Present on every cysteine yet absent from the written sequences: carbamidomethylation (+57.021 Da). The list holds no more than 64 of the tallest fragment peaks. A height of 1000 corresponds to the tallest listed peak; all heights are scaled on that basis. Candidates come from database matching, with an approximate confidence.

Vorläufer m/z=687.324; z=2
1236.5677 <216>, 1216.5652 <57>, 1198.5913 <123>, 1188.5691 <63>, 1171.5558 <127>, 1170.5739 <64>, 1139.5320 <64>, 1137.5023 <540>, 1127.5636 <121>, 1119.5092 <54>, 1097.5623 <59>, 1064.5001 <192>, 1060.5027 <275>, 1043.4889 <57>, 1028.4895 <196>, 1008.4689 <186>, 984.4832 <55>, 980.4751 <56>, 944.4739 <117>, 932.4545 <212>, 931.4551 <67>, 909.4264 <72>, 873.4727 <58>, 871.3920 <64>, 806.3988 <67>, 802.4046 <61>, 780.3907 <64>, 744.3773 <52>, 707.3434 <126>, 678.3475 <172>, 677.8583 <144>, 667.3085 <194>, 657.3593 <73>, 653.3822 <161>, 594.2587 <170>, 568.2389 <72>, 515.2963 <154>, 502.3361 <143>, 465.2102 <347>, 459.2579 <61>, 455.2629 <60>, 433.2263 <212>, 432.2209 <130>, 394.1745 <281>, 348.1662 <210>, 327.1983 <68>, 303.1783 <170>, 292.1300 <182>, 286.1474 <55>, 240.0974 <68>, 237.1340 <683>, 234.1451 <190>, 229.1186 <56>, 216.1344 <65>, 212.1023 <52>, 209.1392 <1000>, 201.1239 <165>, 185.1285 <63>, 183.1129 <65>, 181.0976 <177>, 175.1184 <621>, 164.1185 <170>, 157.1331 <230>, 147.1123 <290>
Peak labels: {"y1 +K": 147.1123, "y2 +S": 234.1451, "y3 +C": 394.1745, "y4 +A": 465.2102, "y5 +E": 594.2587, "y6 +L": 707.3434, "y7 +V": 806.3988, "y9 +SD": 1008.4689, "y10 +E": 1137.5023, "y11 +V": 1236.5677, "b2 +HV": 237.1340, "b5 +ESD": 568.2389, "b6 +V": 667.3085, "b7 +L": 780.3907, "b8 +E": 909.4264, "b9 +A": 980.4751, "y2-18": 216.1344, "y10-18": 1119.5092, "b3-18": 348.1662, "a2": 209.1392, "internal-VE-28": 201.1239, "internal-VE": 229.1186}
Candidate sequences:
1) HVESDVLEACSK, probability 99%
Modified residues: only the fixed ones; Monoisotopic mass: 1372.6293 Da; Cleavages seen: 10 of 11; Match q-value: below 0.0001; Species: Homo sapiens; Measured neutral mass: 1372.633 Da

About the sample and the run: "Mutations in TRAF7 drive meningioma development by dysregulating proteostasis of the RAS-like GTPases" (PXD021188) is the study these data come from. The sample derives from Homo sapiens. Recorded for this sample: material: primary meningeal cells; extract: tryptic digest, total proteome. The sample was digested using trypsin. Acquisition was done on Q Exactive HF.